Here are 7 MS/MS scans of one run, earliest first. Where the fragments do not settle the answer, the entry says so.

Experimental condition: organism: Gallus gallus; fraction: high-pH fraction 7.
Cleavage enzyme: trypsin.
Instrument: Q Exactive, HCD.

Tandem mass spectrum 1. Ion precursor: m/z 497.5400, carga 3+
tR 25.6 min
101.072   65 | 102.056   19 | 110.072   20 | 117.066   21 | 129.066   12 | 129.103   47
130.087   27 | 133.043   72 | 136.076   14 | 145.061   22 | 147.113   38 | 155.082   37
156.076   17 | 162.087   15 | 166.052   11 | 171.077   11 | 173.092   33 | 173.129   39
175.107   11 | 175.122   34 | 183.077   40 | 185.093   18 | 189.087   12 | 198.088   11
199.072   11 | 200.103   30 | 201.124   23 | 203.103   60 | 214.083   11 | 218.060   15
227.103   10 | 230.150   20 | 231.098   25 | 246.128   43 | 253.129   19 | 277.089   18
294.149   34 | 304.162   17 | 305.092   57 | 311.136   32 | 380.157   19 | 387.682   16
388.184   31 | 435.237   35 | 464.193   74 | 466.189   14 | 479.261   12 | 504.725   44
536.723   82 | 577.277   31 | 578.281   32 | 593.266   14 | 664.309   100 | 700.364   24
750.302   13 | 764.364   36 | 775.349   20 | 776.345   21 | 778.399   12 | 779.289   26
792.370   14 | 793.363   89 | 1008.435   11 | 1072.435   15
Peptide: SGC(+57.02)IPENHGEDM(+15.99)K picked at isotope +1
Confidence: medium, 75%
What each peak is:
101.072   65 (?) | 102.056   19 (immonium E) | 110.072   20 (immonium H) | 117.066   21 (a2) | 129.066   12 (?) | 129.103   47 (y1-H2O)
130.087   27 (y1-NH3) | 133.043   72 (immonium C(cam)) | 136.076   14 (?) | 145.061   22 (b2) | 147.113   38 (y1) | 155.082   37 (?)
156.076   17 (?) | 162.087   15 (?) | 166.052   11 (?) | 171.077   11 (?) | 173.092   33 (?) | 173.129   39 (?)
175.107   11 (?) | 175.122   34 (?) | 183.077   40 (?) | 185.093   18 (?) | 189.087   12 (?) | 198.088   11 (?)
199.072   11 (?) | 200.103   30 (?) | 201.124   23 (?) | 203.103   60 (?) | 214.083   11 (?) | 218.060   15 (?)
227.103   10 (?) | 230.150   20 (y2-CH4SO) | 231.098   25 (?) | 246.128   43 (?) | 253.129   19 (?) | 277.089   18 (?)
294.149   34 (y2) | 304.162   17 (?) | 305.092   57 (b3) | 311.136   32 (?) | 380.157   19 (?) | 387.682   16 (?)
388.184   31 (?) | 435.237   35 (?) | 464.193   74 (?) | 466.189   14 (?) | 479.261   12 (?) | 504.725   44 (y9-CH4SO^2+)
536.723   82 (y9^2+) | 577.277   31 (?) | 578.281   32 (?) | 593.266   14 (y10^2+) | 664.309   100 (?) | 700.364   24 (?)
750.302   13 (?) | 764.364   36 (?) | 775.349   20 (?) | 776.345   21 (?) | 778.399   12 (?) | 779.289   26 (?)
792.370   14 (?) | 793.363   89 (?) | 1008.435   11 (y9-CH4SO) | 1072.435   15 (y9)

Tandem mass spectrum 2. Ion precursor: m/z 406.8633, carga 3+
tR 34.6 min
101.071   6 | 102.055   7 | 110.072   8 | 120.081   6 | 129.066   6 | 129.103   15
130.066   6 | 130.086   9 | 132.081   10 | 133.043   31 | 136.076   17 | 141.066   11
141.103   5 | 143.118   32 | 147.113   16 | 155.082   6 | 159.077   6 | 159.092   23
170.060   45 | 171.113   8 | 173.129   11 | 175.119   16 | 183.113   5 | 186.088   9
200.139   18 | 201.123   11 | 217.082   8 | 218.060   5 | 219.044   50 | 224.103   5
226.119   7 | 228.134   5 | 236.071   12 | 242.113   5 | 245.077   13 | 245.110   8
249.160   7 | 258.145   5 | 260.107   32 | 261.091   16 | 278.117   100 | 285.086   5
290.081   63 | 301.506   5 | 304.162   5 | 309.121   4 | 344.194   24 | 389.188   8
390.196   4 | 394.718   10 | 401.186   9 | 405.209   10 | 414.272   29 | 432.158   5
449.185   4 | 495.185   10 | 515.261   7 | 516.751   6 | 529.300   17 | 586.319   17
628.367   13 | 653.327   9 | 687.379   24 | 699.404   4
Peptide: WDETPK(+57.02)TER
Confidence: low, 40%
What each peak is:
101.071   6 (?) | 102.055   7 (immonium E) | 110.072   8 (?) | 120.081   6 (?) | 129.066   6 (?) | 129.103   15 (?)
130.066   6 (?) | 130.086   9 (?) | 132.081   10 (?) | 133.043   31 (?) | 136.076   17 (?) | 141.066   11 (?)
141.103   5 (?) | 143.118   32 (?) | 147.113   16 (?) | 155.082   6 (?) | 159.077   6 (?) | 159.092   23 (immonium W)
170.060   45 (?) | 171.113   8 (?) | 173.129   11 (?) | 175.119   16 (y1) | 183.113   5 (?) | 186.088   9 (?)
200.139   18 (?) | 201.123   11 (?) | 217.082   8 (?) | 218.060   5 (?) | 219.044   50 (?) | 224.103   5 (?)
226.119   7 (?) | 228.134   5 (?) | 236.071   12 (?) | 242.113   5 (?) | 245.077   13 (?) | 245.110   8 (?)
249.160   7 (?) | 258.145   5 (?) | 260.107   32 (?) | 261.091   16 (?) | 278.117   100 (?) | 285.086   5 (?)
290.081   63 (?) | 301.506   5 (?) | 304.162   5 (y2) | 309.121   4 (?) | 344.194   24 (y5^2+) | 389.188   8 (?)
390.196   4 (?) | 394.718   10 (y6^2+) | 401.186   9 (precursor-NH3^3+) | 405.209   10 (y3) | 414.272   29 (?) | 432.158   5 (?)
449.185   4 (?) | 495.185   10 (?) | 515.261   7 (?) | 516.751   6 (y8^2+) | 529.300   17 (?) | 586.319   17 (?)
628.367   13 (?) | 653.327   9 (?) | 687.379   24 (y5) | 699.404   4 (?)

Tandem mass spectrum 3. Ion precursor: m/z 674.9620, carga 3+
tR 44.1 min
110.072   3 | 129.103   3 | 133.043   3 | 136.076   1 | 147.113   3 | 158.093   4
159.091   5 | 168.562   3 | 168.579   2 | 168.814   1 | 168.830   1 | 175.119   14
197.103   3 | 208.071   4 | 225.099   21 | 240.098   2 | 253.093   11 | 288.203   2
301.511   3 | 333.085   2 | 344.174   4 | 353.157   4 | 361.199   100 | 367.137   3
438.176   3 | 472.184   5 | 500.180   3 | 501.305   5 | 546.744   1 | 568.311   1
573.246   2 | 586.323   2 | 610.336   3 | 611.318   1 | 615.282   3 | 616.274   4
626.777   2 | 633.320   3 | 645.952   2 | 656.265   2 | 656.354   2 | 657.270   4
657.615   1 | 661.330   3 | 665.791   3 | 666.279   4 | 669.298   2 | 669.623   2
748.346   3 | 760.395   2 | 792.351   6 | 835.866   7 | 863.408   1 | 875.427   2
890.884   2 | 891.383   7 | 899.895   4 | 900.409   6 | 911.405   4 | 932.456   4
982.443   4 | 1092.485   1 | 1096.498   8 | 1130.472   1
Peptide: SHQSPENLDDH(+57.02)REDTSV
Confidence: very low, 25%
Close rivals: SHQSPENLDDHRE(+57.02)DTSV - very low, 5%
What each peak is (first sequence):
110.072   3 (immonium H) | 129.103   3 (?) | 133.043   3 (?) | 136.076   1 (?) | 147.113   3 (?) | 158.093   4 (?)
159.091   5 (?) | 168.562   3 (?) | 168.579   2 (?) | 168.814   1 (?) | 168.830   1 (?) | 175.119   14 (?)
197.103   3 (a2) | 208.071   4 (?) | 225.099   21 (b2) | 240.098   2 (?) | 253.093   11 (?) | 288.203   2 (?)
301.511   3 (?) | 333.085   2 (?) | 344.174   4 (?) | 353.157   4 (b3) | 361.199   100 (?) | 367.137   3 (?)
438.176   3 (?) | 472.184   5 (?) | 500.180   3 (?) | 501.305   5 (?) | 546.744   1 (?) | 568.311   1 (?)
573.246   2 (?) | 586.323   2 (?) | 610.336   3 (?) | 611.318   1 (?) | 615.282   3 (?) | 616.274   4 (?)
626.777   2 (?) | 633.320   3 (?) | 645.952   2 (y16^3+) | 656.265   2 (?) | 656.354   2 (?) | 657.270   4 (?)
657.615   1 (?) | 661.330   3 (?) | 665.791   3 (?) | 666.279   4 (b6) | 669.298   2 (?) | 669.623   2 (?)
748.346   3 (?) | 760.395   2 (?) | 792.351   6 (y13^2+) | 835.866   7 (y14^2+) | 863.408   1 (?) | 875.427   2 (?)
890.884   2 (y15-H2O^2+) | 891.383   7 (y15-NH3^2+) | 899.895   4 (y15^2+) | 900.409   6 (y7) | 911.405   4 (?) | 932.456   4 (?)
982.443   4 (?) | 1092.485   1 (?) | 1096.498   8 (?) | 1130.472   1 (y9)

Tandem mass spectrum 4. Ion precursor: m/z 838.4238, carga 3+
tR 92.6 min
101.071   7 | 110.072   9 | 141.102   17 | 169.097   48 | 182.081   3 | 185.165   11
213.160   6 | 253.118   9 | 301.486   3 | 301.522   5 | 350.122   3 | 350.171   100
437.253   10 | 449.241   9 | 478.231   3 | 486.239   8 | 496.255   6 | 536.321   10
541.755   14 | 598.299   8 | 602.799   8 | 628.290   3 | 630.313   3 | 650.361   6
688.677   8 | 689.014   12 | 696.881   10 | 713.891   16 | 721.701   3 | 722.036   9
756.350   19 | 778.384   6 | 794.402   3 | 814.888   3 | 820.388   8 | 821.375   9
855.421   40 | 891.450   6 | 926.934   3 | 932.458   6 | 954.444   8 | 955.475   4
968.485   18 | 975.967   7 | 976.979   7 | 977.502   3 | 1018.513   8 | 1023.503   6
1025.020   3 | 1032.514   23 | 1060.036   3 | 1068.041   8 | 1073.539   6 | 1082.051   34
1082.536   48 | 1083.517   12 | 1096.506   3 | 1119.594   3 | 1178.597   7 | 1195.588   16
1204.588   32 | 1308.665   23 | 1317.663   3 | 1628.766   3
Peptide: VLSHVNSGC(+57.02)QLLPQHQHQVPAY picked at isotope +1
Confidence: high, 99%
Share of listed intensity explained: 62%
What each peak is:
101.071   7 (immonium Q) | 110.072   9 (immonium H) | 141.102   17 (internal PA-CO) | 169.097   48 (internal PA) | 182.081   3 (y1) | 185.165   11 (a2)
213.160   6 (b2) | 253.118   9 (y2) | 301.486   3 (?) | 301.522   5 (?) | 350.122   3 (?) | 350.171   100 (y3)
437.253   10 (b4) | 449.241   9 (y4) | 478.231   3 (?) | 486.239   8 (?) | 496.255   6 (?) | 536.321   10 (b5)
541.755   14 (b10^2+) | 598.299   8 (b11^2+) | 602.799   8 (y10^2+) | 628.290   3 (?) | 630.313   3 (?) | 650.361   6 (b6)
688.677   8 (?) | 689.014   12 (?) | 696.881   10 (?) | 713.891   16 (?) | 721.701   3 (?) | 722.036   9 (?)
756.350   19 (internal PQHQHQ) | 778.384   6 (?) | 794.402   3 (?) | 814.888   3 (?) | 820.388   8 (?) | 821.375   9 (?)
855.421   40 (?) | 891.450   6 (b16-NH3^2+) | 926.934   3 (?) | 932.458   6 (?) | 954.444   8 (b9) | 955.475   4 (?)
968.485   18 (b17^2+) | 975.967   7 (?) | 976.979   7 (?) | 977.502   3 (?) | 1018.513   8 (?) | 1023.503   6 (b18-H2O^2+)
1025.020   3 (?) | 1032.514   23 (b18^2+) | 1060.036   3 (?) | 1068.041   8 (?) | 1073.539   6 (b19-NH3^2+) | 1082.051   34 (b19^2+)
1082.536   48 (?) | 1083.517   12 (?) | 1096.506   3 (?) | 1119.594   3 (?) | 1178.597   7 (?) | 1195.588   16 (b11)
1204.588   32 (y10) | 1308.665   23 (b12) | 1317.663   3 (y11) | 1628.766   3 (?)

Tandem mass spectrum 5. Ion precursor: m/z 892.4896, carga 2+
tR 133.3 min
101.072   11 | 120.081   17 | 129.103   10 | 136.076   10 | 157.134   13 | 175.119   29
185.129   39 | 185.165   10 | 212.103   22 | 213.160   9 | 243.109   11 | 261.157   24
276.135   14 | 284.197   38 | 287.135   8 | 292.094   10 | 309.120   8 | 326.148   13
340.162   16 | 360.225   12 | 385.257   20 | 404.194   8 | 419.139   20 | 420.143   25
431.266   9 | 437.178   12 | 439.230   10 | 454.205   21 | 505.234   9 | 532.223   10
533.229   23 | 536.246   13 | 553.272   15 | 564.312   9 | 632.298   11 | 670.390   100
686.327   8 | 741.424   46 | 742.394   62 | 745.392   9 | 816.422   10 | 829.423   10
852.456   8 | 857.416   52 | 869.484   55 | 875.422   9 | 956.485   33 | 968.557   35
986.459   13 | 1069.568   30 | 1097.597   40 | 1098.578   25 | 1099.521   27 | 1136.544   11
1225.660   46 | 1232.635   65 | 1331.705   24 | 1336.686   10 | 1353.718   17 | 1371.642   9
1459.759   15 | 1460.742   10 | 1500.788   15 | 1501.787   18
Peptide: ALVFQQEVQAPSTPLR
Confidence: high, 99%
Share of listed intensity explained: 46%
What each peak is:
101.072   11 (immonium Q) | 120.081   17 (immonium F) | 129.103   10 (?) | 136.076   10 (?) | 157.134   13 (a2) | 175.119   29 (y1)
185.129   39 (b2) | 185.165   10 (internal LV-CO) | 212.103   22 (?) | 213.160   9 (internal LV) | 243.109   11 (?) | 261.157   24 (?)
276.135   14 (internal FQ) | 284.197   38 (b3) | 287.135   8 (?) | 292.094   10 (?) | 309.120   8 (?) | 326.148   13 (?)
340.162   16 (?) | 360.225   12 (?) | 385.257   20 (y3) | 404.194   8 (internal FQQ) | 419.139   20 (?) | 420.143   25 (?)
431.266   9 (b4) | 437.178   12 (?) | 439.230   10 (?) | 454.205   21 (?) | 505.234   9 (?) | 532.223   10 (?)
533.229   23 (?) | 536.246   13 (?) | 553.272   15 (?) | 564.312   9 (?) | 632.298   11 (?) | 670.390   100 (y6)
686.327   8 (?) | 741.424   46 (y7) | 742.394   62 (?) | 745.392   9 (?) | 816.422   10 (b7) | 829.423   10 (?)
852.456   8 (y8-NH3) | 857.416   52 (?) | 869.484   55 (y8) | 875.422   9 (?) | 956.485   33 (?) | 968.557   35 (y9)
986.459   13 (?) | 1069.568   30 (?) | 1097.597   40 (y10) | 1098.578   25 (?) | 1099.521   27 (?) | 1136.544   11 (?)
1225.660   46 (y11) | 1232.635   65 (?) | 1331.705   24 (?) | 1336.686   10 (y12-NH3) | 1353.718   17 (y12) | 1371.642   9 (?)
1459.759   15 (?) | 1460.742   10 (?) | 1500.788   15 (y13) | 1501.787   18 (y13 13C)

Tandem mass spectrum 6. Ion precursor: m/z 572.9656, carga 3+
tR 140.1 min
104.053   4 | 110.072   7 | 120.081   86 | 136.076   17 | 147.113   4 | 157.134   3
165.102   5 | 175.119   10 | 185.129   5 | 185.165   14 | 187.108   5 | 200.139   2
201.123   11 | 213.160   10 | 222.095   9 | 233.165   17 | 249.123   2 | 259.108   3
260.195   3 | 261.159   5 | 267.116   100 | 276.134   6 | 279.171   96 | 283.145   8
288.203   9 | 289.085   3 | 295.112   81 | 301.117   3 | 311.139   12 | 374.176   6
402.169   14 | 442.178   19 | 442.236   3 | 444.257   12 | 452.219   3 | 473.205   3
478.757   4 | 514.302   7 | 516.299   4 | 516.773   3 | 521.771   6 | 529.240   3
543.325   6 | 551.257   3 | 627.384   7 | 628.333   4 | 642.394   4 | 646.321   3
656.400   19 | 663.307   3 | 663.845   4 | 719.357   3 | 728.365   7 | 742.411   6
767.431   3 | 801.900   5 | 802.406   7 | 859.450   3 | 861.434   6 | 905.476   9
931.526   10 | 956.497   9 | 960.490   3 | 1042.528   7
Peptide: LFEGNIHYDIPEIR picked at isotope +1
Confidence: high, 99%
Share of listed intensity explained: 30%
What each peak is:
104.053   4 (?) | 110.072   7 (immonium H) | 120.081   86 (immonium F) | 136.076   17 (immonium Y) | 147.113   4 (?) | 157.134   3 (?)
165.102   5 (?) | 175.119   10 (y1) | 185.129   5 (?) | 185.165   14 (?) | 187.108   5 (?) | 200.139   2 (?)
201.123   11 (?) | 213.160   10 (?) | 222.095   9 (?) | 233.165   17 (a2) | 249.123   2 (?) | 259.108   3 (?)
260.195   3 (?) | 261.159   5 (b2) | 267.116   100 (?) | 276.134   6 (?) | 279.171   96 (?) | 283.145   8 (?)
288.203   9 (y2) | 289.085   3 (?) | 295.112   81 (?) | 301.117   3 (internal EGN) | 311.139   12 (?) | 374.176   6 (?)
402.169   14 (?) | 442.178   19 (?) | 442.236   3 (?) | 444.257   12 (?) | 452.219   3 (?) | 473.205   3 (?)
478.757   4 (?) | 514.302   7 (y4) | 516.299   4 (?) | 516.773   3 (?) | 521.771   6 (y8^2+) | 529.240   3 (internal IHYD)
543.325   6 (?) | 551.257   3 (?) | 627.384   7 (y5) | 628.333   4 (?) | 642.394   4 (?) | 646.321   3 (?)
656.400   19 (?) | 663.307   3 (?) | 663.845   4 (y11^2+) | 719.357   3 (y12-H2O^2+) | 728.365   7 (y12^2+) | 742.411   6 (y6)
767.431   3 (?) | 801.900   5 (y13^2+) | 802.406   7 (y13^2+ 13C) | 859.450   3 (?) | 861.434   6 (?) | 905.476   9 (y7)
931.526   10 (?) | 956.497   9 (?) | 960.490   3 (?) | 1042.528   7 (y8)

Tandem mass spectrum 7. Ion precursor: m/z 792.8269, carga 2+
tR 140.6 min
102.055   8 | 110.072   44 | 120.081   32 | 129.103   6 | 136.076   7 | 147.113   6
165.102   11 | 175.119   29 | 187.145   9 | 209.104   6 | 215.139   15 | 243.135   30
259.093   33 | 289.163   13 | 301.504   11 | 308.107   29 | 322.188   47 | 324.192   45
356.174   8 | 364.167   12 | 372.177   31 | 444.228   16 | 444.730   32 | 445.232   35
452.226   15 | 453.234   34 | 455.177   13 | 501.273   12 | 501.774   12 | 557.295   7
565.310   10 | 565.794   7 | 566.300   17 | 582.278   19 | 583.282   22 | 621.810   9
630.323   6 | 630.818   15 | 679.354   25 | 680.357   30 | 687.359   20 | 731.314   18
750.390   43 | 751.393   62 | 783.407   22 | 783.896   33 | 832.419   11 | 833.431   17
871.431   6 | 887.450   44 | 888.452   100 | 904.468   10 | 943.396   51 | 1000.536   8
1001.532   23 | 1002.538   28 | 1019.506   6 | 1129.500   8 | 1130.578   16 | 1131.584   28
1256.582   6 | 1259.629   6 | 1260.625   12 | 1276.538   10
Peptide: FC(+57.02)FWPDSPC(+57.02)PDR picked at isotope +1
Confidence: medium, 70%
What each peak is:
102.055   8 (?) | 110.072   44 (?) | 120.081   32 (immonium F) | 129.103   6 (?) | 136.076   7 (?) | 147.113   6 (?)
165.102   11 (?) | 175.119   29 (y1) | 187.145   9 (?) | 209.104   6 (?) | 215.139   15 (?) | 243.135   30 (?)
259.093   33 (?) | 289.163   13 (?) | 301.504   11 (?) | 308.107   29 (b2) | 322.188   47 (?) | 324.192   45 (?)
356.174   8 (?) | 364.167   12 (?) | 372.177   31 (?) | 444.228   16 (?) | 444.730   32 (?) | 445.232   35 (?)
452.226   15 (?) | 453.234   34 (?) | 455.177   13 (b3) | 501.273   12 (?) | 501.774   12 (?) | 557.295   7 (?)
565.310   10 (?) | 565.794   7 (?) | 566.300   17 (?) | 582.278   19 (?) | 583.282   22 (?) | 621.810   9 (?)
630.323   6 (?) | 630.818   15 (?) | 679.354   25 (?) | 680.357   30 (?) | 687.359   20 (?) | 731.314   18 (y6)
750.390   43 (?) | 751.393   62 (?) | 783.407   22 (?) | 783.896   33 (?) | 832.419   11 (?) | 833.431   17 (?)
871.431   6 (?) | 887.450   44 (?) | 888.452   100 (?) | 904.468   10 (?) | 943.396   51 (y8) | 1000.536   8 (?)
1001.532   23 (?) | 1002.538   28 (?) | 1019.506   6 (?) | 1129.500   8 (?) | 1130.578   16 (?) | 1131.584   28 (?)
1256.582   6 (?) | 1259.629   6 (?) | 1260.625   12 (?) | 1276.538   10 (y10)